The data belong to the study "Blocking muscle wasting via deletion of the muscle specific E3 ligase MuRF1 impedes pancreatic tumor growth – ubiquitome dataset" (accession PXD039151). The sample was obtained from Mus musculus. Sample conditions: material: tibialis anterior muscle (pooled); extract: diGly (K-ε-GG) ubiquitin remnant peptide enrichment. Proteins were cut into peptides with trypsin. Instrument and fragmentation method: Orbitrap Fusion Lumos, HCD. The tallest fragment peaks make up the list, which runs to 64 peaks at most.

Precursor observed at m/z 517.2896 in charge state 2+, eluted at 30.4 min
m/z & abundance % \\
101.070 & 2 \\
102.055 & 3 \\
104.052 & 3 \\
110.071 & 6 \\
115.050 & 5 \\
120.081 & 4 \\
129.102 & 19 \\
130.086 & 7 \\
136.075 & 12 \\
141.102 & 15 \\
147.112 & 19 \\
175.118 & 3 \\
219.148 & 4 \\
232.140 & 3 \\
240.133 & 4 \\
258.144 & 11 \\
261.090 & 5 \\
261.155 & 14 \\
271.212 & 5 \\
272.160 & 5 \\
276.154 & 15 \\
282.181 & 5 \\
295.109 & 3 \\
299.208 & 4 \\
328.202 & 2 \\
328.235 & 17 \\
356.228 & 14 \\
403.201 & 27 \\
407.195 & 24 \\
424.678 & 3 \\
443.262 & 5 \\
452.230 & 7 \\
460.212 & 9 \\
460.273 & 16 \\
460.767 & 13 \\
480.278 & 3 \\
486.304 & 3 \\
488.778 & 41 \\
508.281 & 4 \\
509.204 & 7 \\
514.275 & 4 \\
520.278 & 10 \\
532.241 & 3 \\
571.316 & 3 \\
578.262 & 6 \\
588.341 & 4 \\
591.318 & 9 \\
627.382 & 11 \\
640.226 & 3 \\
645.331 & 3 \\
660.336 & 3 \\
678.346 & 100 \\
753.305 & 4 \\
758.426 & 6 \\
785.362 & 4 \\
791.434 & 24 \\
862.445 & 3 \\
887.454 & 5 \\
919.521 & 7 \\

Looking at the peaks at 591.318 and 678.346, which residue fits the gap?
Difference 87.028, in line with serine (S) (residue mass 87.032).

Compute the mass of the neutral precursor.
Multiplying (m/z − 1.00728) by 2 gives a neutral mass of 1032.565 Da.

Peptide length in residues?
Length: 8 residues.

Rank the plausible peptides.
K(+114.04)LSAIMEK
Est. probability: 99%
Other contenders: none found

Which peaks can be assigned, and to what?
147.112: y1
276.154: y2
407.195: y3
520.278: y4
591.318: y5
678.346: y6
791.434: y7
356.228: b2
443.262: b3
627.382: b5
758.426: b6
887.454: b7
129.102: y1-H2O
130.086: y1-NH3
258.144: y2-H2O
660.336: y6-H2O
328.235: a2
508.281: prec-H2O 2+
261.090: int. ME
272.160: int. LSA
403.201: int. SAIM
102.055: immonium E
104.052: immonium M

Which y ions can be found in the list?
y1, y2, y3, y4, y5, y6 and y7.

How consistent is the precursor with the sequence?
That is an error of +0.9 ppm, since the calculated m/z is 517.2892.

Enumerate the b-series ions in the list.
b2, b3, b5, b6 and b7.